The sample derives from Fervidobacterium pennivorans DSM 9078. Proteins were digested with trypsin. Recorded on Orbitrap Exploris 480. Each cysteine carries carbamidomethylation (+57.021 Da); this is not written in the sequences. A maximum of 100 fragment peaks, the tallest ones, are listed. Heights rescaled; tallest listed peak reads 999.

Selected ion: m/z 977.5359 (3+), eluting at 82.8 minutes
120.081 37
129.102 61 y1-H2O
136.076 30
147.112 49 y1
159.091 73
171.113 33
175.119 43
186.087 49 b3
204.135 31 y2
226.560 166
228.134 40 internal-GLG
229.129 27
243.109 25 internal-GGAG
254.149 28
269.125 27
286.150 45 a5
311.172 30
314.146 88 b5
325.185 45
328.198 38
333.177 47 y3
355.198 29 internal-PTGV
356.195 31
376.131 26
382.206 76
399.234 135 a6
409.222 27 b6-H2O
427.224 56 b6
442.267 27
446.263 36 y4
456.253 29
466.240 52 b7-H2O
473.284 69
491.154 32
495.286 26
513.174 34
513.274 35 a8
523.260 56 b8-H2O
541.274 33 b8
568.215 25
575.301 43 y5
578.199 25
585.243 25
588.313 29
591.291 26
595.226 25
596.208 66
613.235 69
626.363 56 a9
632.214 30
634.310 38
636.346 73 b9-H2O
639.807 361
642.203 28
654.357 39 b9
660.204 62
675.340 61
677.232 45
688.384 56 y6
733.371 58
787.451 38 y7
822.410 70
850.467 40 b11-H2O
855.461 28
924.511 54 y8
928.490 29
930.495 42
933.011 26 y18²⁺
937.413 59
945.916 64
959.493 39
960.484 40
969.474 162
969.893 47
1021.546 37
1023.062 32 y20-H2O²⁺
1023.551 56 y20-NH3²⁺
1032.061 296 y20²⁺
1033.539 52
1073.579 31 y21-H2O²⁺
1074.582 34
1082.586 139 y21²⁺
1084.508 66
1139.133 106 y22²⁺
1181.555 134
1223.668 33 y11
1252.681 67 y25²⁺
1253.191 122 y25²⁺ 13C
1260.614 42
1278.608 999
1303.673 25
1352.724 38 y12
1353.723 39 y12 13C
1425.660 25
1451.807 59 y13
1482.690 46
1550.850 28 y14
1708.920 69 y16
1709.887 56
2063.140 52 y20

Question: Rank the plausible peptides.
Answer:
1. AGGAGLGGILTPTGVGTVVENGKHVIEIEGK: 0.99

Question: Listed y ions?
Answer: y1, y2, y3, y4, y5, y6, y7, y8, y11, y12, y13, y14, y16, y18, y20, y21, y22 and y25.

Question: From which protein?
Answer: 3-oxoacid CoA-transferase, A subunit (Ferpe_0536, H9UAY1), residues 107 to 137.

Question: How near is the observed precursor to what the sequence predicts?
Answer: The mass error is -0.5 ppm, as the calculated m/z is 977.5364.

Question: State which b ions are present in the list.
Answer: b3, b5, b6, b8 and b9.